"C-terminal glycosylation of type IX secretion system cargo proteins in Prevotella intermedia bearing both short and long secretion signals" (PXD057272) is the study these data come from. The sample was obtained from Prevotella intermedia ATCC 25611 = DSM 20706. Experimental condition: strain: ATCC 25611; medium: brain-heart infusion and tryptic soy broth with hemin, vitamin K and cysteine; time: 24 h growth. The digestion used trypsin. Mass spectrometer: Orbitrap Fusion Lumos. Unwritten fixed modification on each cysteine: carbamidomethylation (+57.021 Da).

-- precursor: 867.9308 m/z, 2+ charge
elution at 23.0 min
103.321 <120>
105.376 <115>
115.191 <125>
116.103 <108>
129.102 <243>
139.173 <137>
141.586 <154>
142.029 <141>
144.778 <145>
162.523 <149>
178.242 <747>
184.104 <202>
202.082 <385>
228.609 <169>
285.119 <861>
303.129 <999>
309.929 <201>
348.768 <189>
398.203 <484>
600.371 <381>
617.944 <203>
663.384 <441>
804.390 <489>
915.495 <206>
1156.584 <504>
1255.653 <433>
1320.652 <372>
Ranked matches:
1. SNTIVEQESM(ox)PVEKK (confidence 60%)
Annotated peaks:
ion	m/z
b3	303.129
b3-H2O	285.119
y10-CH4SO	1156.584
b4-H2O	398.203
y11-CH4SO	1255.653
b2	202.082
y5	600.371
y1-H2O	129.102